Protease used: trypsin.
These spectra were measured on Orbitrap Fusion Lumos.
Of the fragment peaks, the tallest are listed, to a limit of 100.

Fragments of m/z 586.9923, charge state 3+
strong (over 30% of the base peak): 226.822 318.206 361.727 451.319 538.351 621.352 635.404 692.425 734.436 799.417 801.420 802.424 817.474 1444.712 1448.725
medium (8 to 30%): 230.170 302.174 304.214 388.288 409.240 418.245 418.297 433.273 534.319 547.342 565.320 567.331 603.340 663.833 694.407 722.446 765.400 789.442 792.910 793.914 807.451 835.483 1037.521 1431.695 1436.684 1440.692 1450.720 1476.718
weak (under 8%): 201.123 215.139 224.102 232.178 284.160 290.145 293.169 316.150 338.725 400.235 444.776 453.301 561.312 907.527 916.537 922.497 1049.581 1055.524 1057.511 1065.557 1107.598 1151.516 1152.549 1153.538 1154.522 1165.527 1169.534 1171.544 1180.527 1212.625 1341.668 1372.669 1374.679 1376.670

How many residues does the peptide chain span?
Residues: 9.

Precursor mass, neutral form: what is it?
1757.955 Da, the result of (m/z minus 1.00728) times 3.

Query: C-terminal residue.
K, lysine.

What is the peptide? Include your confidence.
#1 [+304.2071]-LEFNNDN[+0.9840]RK[+304.2071] - 0.99

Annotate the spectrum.
y(2)^2+ 304.214, y(3)^2+ 361.727, b(1) 418.297, y(1) 451.319, b(2) 547.342, b(3) 694.407, y(3) 722.446, b(5) 922.497, b(6) 1037.521, y(6) 1065.557, b(7) 1152.549, y(7) 1212.625, y(8) 1341.668